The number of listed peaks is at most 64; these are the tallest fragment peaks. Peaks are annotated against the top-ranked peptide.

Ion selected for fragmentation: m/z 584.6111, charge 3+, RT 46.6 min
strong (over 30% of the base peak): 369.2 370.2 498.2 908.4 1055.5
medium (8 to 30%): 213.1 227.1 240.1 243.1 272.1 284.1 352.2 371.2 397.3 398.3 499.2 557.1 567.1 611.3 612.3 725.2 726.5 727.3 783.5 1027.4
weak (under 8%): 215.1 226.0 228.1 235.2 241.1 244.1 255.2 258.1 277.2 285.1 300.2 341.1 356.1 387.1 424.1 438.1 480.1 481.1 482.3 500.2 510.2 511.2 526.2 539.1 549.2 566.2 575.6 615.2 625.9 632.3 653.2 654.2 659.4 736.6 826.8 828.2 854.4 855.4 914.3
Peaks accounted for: 272.1 = a(3), 300.2 = b(3), 549.2 = y(5), 725.2 = b(6), 783.5 = y(13)^2, 826.8 = y(14)^2, 914.3 = y(8), 1027.4 = y(9)
Possible identities:
  VSIM(+15.99)DYLDHIDESAK | fairly high, 90%
Mods: oxidation on M4
Mass error: +1.8 ppm
Matched intensity: 9%
Bonds covered: 6 of 14
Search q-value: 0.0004
Precursor neutral mass: 1750.811 Da

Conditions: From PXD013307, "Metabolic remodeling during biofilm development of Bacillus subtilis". Sample from Bacillus subtilis subsp. subtilis NCIB 3610 = ATCC 6051 = DSM 10. The sample was digested using trypsin. Spectra were acquired by HCD fragmentation. Low-resolution MS/MS; allow 0.5 m/z on fragment masses.